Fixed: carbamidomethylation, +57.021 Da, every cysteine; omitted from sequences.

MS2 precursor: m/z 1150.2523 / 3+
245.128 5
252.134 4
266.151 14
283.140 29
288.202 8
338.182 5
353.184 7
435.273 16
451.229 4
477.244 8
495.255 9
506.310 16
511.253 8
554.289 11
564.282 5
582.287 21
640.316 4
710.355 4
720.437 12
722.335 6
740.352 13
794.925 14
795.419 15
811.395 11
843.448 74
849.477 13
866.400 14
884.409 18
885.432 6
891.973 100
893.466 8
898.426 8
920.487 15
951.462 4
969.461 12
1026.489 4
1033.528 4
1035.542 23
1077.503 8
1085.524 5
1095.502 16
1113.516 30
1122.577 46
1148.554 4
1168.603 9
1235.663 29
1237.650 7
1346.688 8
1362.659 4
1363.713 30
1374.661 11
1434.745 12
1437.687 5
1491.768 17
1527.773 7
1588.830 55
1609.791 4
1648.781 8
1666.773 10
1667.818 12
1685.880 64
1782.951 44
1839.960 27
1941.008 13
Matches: {"TGAPPASGTASAGSPGQLTGPPPGAQLSGEETLAFLR": 0.99}
Monoisotopic mass: 3447.7270 Da
Intensity explained: 88%
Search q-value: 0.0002
Precursor neutral mass: 3447.735 Da
Stretches of unproven order: T1-A6, G8-T9, P15-L18, G29-E30, T32-L33, L36-R37
Labelled peaks:
245.128 5 ?
252.134 4 int(GPP)
266.151 14 int(APP)
283.140 29 int(PGQ)
288.202 8 y2
338.182 5 ?
353.184 7 int(PPAS)
435.273 16 y3
451.229 4 int(PPGAQ)
477.244 8 b6-18
495.255 9 b6
506.310 16 y4
511.253 8 int(PPASGT)
554.289 11 a7
564.282 5 b7-18
582.287 21 b7
640.316 4 ?
710.355 4 ?
720.437 12 y6
722.335 6 b9-18
740.352 13 b9
794.925 14 y15^2
795.419 15 y15^2 M+1
811.395 11 b10
843.448 74 y16^2
849.477 13 y7
866.400 14 ?
884.409 18 ?
885.432 6 ?
891.973 100 y17^2
893.466 8 ?
898.426 8 b11
920.487 15 y18^2
951.462 4 b12-18
969.461 12 b12
1026.489 4 b13
1033.528 4 ?
1035.542 23 y9
1077.503 8 ?
1085.524 5 a14
1095.502 16 b14-18
1113.516 30 b14
1122.577 46 y10
1148.554 4 ?
1168.603 9 y23^2
1235.663 29 y11
1237.650 7 ?
1346.688 8 y12-17
1362.659 4 ?
1363.713 30 y12
1374.661 11 ?
1434.745 12 y13
1437.687 5 ?
1491.768 17 y14
1527.773 7 ?
1588.830 55 y15
1609.791 4 b19
1648.781 8 b20-18
1666.773 10 b20
1667.818 12 ?
1685.880 64 y16
1782.951 44 y17
1839.960 27 y18
1941.008 13 y19

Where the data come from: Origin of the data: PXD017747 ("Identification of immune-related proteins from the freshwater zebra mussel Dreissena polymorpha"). Sampled organism(s): Dreissena polymorpha. Protease used: trypsin. Instrument used: Q Exactive HF.